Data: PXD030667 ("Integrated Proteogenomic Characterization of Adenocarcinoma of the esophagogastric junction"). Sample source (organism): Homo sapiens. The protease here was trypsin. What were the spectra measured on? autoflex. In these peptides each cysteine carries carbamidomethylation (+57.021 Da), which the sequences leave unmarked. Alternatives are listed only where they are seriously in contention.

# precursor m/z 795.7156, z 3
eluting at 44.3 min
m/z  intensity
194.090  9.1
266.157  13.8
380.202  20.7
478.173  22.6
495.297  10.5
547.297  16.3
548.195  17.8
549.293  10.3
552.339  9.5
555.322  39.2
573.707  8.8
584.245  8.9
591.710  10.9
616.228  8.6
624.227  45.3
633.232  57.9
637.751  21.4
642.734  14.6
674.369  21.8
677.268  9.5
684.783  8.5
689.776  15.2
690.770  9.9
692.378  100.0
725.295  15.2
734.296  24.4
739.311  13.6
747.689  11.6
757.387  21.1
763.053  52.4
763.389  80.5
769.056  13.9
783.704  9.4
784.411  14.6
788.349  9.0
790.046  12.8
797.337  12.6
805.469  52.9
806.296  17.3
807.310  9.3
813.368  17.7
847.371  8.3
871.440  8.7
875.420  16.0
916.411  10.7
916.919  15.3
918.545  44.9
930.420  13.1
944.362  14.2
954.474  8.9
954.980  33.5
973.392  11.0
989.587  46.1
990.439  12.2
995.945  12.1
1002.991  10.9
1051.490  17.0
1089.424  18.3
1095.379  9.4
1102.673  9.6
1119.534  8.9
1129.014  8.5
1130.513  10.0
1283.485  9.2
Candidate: RGPS(ph)PACSDSSTLALIHSALHK (99%)
Modified residues: phosphorylation on S4
Molecular formula: C97H162N31O35PS
Backbone bonds with an ion: 11 of 21
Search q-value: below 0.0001
From protein: Rootletin (CROCC, Q5TZA2)
Protein positions: 509-530
Protein's organism: Homo sapiens
Peaks accounted for: y5 (555.322), y6 (692.378), y7 (805.469), y8 (918.545), y9 (989.587), y9++ (495.297), y10 (1102.673), y18++ (954.474), b4 (478.173), b7 (806.296), b10 (1095.379), b10++ (548.195), b11++ (591.710), b12 (1283.485), b14++ (734.296), b16++ (847.371), b20++ (1051.490), y2-H2O (266.157), y6-H2O (674.369), b4-H3PO4 (380.202), b12-H2O++ (633.232), b13-H2O++ (689.776), b14-H2O++ (725.295), parent-H3PO4+++ (763.053), parent-NH3+++ (790.046), parent-H3PO4+++ iso1 (763.389)